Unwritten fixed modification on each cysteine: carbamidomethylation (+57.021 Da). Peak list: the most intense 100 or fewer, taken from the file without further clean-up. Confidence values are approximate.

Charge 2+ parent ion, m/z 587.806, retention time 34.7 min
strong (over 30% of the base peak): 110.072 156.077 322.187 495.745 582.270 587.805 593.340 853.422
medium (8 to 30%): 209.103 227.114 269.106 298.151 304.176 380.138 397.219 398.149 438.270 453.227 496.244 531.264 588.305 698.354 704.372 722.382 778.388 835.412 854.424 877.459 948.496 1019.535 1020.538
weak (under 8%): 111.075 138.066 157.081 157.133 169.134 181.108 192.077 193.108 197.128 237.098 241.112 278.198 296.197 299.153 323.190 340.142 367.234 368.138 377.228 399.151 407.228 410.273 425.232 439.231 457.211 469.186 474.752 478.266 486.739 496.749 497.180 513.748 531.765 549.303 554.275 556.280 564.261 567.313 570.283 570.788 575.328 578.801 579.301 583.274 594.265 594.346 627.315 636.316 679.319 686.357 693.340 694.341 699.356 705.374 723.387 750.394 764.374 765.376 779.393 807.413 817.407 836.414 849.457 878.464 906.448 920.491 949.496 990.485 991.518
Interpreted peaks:
- 156.077: y_1 +H
- 227.114: y_2 +A
- 298.151: y_3 +A
- 397.219: y_4 +V
- 593.340: y_6 +PV
- 722.382: y_7 +E
- 853.422: y_8 +M
- 990.485: y_9 +H
- 495.745: y_9^2
- 531.264: y_10^2 +A
- 322.187: b_3 +LAH
- 453.227: b_4 +M
- 582.270: b_5 +E
- 679.319: b_6 +P
- 778.388: b_7 +V
- 877.459: b_8 +V
- 439.231: b_8^2
- 948.496: b_9 +A
- 474.752: b_9^2
- 1019.535: b_10 +A
- 138.066: y_1-H2O
- 209.103: y_2-H2O
- 704.372: y_7-H2O
- 835.412: y_8-H2O
- 486.739: y_9-H2O^2
- 304.176: b_3-H2O
- 564.261: b_5-H2O
- 157.133: a_2
- 425.232: a_4
- 554.275: a_5
- 750.394: a_7
- 578.801: p-H2O^2
- 587.805: p^2
- 169.134: internal-PV-CO
- 197.128: internal-PV
- 241.112: internal-HM-CO
- 269.106: internal-HM
- 296.197: internal-PVV
- 340.142: internal-AHM
- 367.234: internal-PVVA
- 380.138: internal-HME-H2O
- 398.149: internal-HME
- 438.270: internal-PVVAA
- 457.211: internal-MEPV
- 469.186: internal-AHME
- 110.072: immonium H
- 111.075: immonium H isotope
- 157.081: y_1 isotope
- 299.153: y_3 isotope
- 323.190: b_3 isotope
- 399.151: internal-HME isotope
- 496.244: y_9^2 isotope
- 496.749: y_9^2 2nd isotope
- 531.765: y_10^2 isotope
- 579.301: p-H2O^2 isotope
- 583.274: b_5 isotope
- 588.305: p^2 isotope
- 594.346: y_6 isotope
- 705.374: y_7-H2O isotope
- 723.387: y_7 isotope
- 779.393: b_7 isotope
- 836.414: y_8-H2O isotope
- 854.424: y_8 isotope
- 878.464: b_8 isotope
- 949.496: b_9 isotope
- 1020.538: b_10 isotope
Possible identities:
  LAHMEPVVAAH - confident, 99%
Modifications: none | Calculated monoisotopic mass: 1173.5965 Da | Matched intensity: 89% | Protein match: Haloacid dehalogenase-like hydrolase domain-containing protein 3 (HDHD3, Q9BSH5) | Position in protein: 179-189 | Organism: Homo sapiens | Residues whose order the peaks leave open: none

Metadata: The origin of the sample is Homo sapiens. MS/MS fragmentation: HCD.